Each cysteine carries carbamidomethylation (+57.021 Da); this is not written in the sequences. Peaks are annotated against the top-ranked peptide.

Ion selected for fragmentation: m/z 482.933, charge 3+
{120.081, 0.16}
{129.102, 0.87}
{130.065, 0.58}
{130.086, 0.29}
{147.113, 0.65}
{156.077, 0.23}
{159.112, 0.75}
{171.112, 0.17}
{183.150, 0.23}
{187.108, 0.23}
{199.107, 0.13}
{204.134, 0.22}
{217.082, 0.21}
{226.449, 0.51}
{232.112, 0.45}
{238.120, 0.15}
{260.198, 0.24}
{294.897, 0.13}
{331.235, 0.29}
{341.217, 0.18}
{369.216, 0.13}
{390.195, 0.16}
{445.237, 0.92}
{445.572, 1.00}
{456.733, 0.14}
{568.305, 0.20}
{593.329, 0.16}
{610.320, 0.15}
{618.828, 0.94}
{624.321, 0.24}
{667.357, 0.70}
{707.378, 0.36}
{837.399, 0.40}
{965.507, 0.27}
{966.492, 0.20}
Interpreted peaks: 147.113 [y1 +K] | 260.198 [y2 +L] | 331.235 [y3 +A] | 593.329 [y5 +FD] | 837.399 [y7 +DE] | 965.507 [y8 +K] | 568.305 [y10++ +GL] | 618.828 [y11++ +T] | 667.357 [y12++ +P] | 445.237 [y12+++] | 369.216 [b4] | 129.102 [y1-H2O] | 130.086 [y1-NH3] | 610.320 [y11-NH3++] | 183.150 [a2] | 341.217 [a4] | 120.081 [Imm-F] | 445.572 [y12+++ iso1]
Proposed sequence: LPTGLKDEFDALK
Confidence in the match: high, 99%
Modifications: none; Explained intensity: 61%; Backbone bonds with an ion: 10 of 12; Neutral mass: 1445.777 Da; Order not shown by the fragments: D7-E8, F9-D10

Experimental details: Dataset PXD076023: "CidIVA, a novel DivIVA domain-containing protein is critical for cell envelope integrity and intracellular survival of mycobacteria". The proteins were cleaved with trypsin. How were the spectra acquired? On orbitrap, using HCD.